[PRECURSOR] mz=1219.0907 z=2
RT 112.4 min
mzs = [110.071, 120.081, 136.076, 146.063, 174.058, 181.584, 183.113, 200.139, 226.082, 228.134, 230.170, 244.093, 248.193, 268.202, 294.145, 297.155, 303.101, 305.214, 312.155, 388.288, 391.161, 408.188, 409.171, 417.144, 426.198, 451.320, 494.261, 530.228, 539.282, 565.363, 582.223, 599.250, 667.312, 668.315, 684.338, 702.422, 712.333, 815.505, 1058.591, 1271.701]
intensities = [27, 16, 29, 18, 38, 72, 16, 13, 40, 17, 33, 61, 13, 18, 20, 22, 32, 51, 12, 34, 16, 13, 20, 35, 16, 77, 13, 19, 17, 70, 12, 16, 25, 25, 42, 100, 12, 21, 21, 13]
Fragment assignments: 702.422 y3, 451.320 y1, 565.363 y2, 244.093 int(EN), 305.214 intact tag, 226.082 int(EN-H2O), 174.058 b1, 417.144 b3, 303.101 b2, 110.071 imm(H), 1058.591 y6, 815.505 y4, 530.228 b4, 146.063 a1, 228.134 int(NI), 599.250 b5-H3PO4, 1271.701 y8, 200.139 int(NI-CO), 712.333 b6-H3PO4
Likeliest peptide: [Acetyl]-MENIS[Phospho]IENINVNEIHNK[TMTpro]
Estimated probability: 99%
Lower-ranked matches: nothing close
PTMs: acetylation on the N-terminus, phosphorylation on S5 and a TMTpro tag on K17
Molecular formula: C94[13C]7H167N26[15N]2O37PS
Calculated monoisotopic mass: 2436.1681 Da
Backbone bonds with an ion: 10 of 16
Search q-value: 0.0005
Observed mass: 2436.167 Da
Residues whose order the peaks leave open: S5-I9, N10-V11, N12-E13

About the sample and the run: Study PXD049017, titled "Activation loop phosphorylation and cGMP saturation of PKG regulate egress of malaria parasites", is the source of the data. The sample was taken from Plasmodium falciparum 3D7. Experimental condition: strain: 3D7; material: schizonts; treatment: compound 2 for 2 h then washout for 15 min; extract: phosphopeptides (SMOAC TiO2 and Fe-NTA), high pH reversed-phase fraction; tmt mix: PKG-GFP control, pkg T695A and pkg T695E lines (rapamycin treated), 3 biological x 2 technical replicates; fraction: 4. enzyme=trypsin. The instrument in this experiment was Orbitrap Eclipse; ions were fragmented by HCD.